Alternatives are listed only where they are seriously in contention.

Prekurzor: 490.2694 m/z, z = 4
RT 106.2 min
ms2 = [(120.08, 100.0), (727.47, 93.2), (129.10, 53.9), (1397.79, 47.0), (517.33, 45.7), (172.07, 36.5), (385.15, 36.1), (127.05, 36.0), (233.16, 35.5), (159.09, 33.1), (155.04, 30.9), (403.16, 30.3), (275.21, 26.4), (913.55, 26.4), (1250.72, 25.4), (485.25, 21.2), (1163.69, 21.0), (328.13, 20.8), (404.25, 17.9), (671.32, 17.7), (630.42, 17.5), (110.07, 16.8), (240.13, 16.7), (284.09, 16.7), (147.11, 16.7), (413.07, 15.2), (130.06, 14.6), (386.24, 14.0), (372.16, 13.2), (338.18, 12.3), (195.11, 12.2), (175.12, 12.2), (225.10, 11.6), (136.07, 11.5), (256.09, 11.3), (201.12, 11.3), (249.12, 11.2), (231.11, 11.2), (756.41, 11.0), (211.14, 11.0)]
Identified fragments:
  147.11 y1
  275.21 y2
  404.25 y3
  517.33 y4
  630.42 y5
  727.47 y6
  913.55 y7
  1163.69 y9
  1250.72 y10
  1397.79 y11
  172.07 b2
  129.10 y1-H2O
  386.24 y3-H2O
  155.04 b2-NH3
  284.09 b3-NH3
  211.14 PL internal
  225.10 SH internal
  338.18 SHL internal
  372.16 FSH internal
  485.25 LFSH internal
  110.07 imm. H
  120.08 imm. F
  159.09 imm. W
Suggested sequence: GNEFLFSHLWPLIEKK (prob. 99%)
PTMs: none
Calculated mass: 1957.0462 Da
Explained intensity: 69%
Source protein: Isoamyl acetate-hydrolyzing esterase 1 homolog (IAH1, Q2TAA2)
Organism: Homo sapiens

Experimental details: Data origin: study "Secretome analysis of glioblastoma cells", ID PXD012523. The specimen is from Homo sapiens. Conditions of this sample: strain: LN308 glioblastoma cell line; material: conditioned medium (secretome); medium: serum-free DMEM; extract: ethanol-precipitated proteins, tryptic digest. Enzymatic digestion was performed using trypsin. Which instrument? Q Exactive.